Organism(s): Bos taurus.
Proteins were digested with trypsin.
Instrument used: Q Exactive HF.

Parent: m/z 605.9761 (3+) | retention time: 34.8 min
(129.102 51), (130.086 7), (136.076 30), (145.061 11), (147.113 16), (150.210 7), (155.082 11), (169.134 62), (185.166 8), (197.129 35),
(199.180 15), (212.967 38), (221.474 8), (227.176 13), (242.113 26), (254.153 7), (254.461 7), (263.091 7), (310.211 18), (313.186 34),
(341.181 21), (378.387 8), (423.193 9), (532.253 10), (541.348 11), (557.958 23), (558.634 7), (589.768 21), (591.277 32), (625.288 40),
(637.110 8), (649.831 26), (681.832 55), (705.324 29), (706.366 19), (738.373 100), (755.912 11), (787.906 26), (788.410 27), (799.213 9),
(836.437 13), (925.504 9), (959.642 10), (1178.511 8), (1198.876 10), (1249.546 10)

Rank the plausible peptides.
SGPVILADETKNPAM[+15.9949]EK, secure

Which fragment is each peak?
| m/z | ion |
|---|---|
| 129.102 | y1-H2O |
| 130.086 | y1-NH3 |
| 145.061 | b2 |
| 147.113 | y1 |
| 155.082 | int(GP) |
| 169.134 | int(PV-CO) |
| 197.129 | int(PV) |
| 199.180 | int(IL-CO) |
| 227.176 | int(IL) |
| 242.113 | b3 |
| 310.211 | int(PVI) |
| 313.186 | a4 |
| 341.181 | b4 |
| 423.193 | y3 |
| 532.253 | y9++ |
| 557.958 | y15+++ |
| 589.768 | y10++ |
| 591.277 | y5 |
| 625.288 | y11++ |
| 649.831 | y12-CH4SO++ |
| 681.832 | y12++ |
| 705.324 | y6 |
| 738.373 | y13++ |
| 755.912 | y14-CH4SO++ |
| 787.906 | y14++ |
| 788.410 | y14++ 13C |
| 836.437 | y15++ |